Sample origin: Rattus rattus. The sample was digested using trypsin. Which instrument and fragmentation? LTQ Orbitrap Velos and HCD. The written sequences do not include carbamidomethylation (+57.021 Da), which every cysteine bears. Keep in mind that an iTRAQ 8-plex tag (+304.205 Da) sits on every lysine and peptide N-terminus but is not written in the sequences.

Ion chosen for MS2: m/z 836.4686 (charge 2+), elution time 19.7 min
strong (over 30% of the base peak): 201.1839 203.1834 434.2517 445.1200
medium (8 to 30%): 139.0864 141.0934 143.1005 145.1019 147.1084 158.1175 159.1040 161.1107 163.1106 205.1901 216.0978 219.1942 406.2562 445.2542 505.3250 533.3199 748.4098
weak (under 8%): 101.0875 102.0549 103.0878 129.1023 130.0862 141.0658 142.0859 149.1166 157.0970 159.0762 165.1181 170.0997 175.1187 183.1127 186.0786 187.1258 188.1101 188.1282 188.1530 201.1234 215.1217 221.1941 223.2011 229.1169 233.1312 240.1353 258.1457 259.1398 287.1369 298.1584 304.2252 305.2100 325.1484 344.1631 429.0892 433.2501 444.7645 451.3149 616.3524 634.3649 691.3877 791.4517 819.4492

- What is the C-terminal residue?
  K = lysine.

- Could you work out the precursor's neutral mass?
  (m/z − 1.00728) × 2 = 1670.923 Da.

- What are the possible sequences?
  {"EVTGGAVSSEK": "99%"}

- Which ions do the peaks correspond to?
  - immonium E, 102.0549
- int TGG, 216.0978
- int VTG-H2O, 240.1353
- int VTG, 258.1457
- int TGGA, 287.1369
- intact tag, 305.2100
- a1, 406.2562
- b1, 434.2517
- y1, 451.3149
- a2, 505.3250
- b2, 533.3199
- b3-H2O, 616.3524
- b3, 634.3649
- b4, 691.3877
- b5, 748.4098
- a6, 791.4517
- b6, 819.4492

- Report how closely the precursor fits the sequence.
  theoretical_mz=836.4723; error=-4.4 ppm.

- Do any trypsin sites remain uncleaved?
  No.

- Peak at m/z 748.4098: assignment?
  The peak at m/z 748.4098 is assigned to b5, which represents the first 5 residues (EVTGG), charge 1+.

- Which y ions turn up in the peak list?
  y1.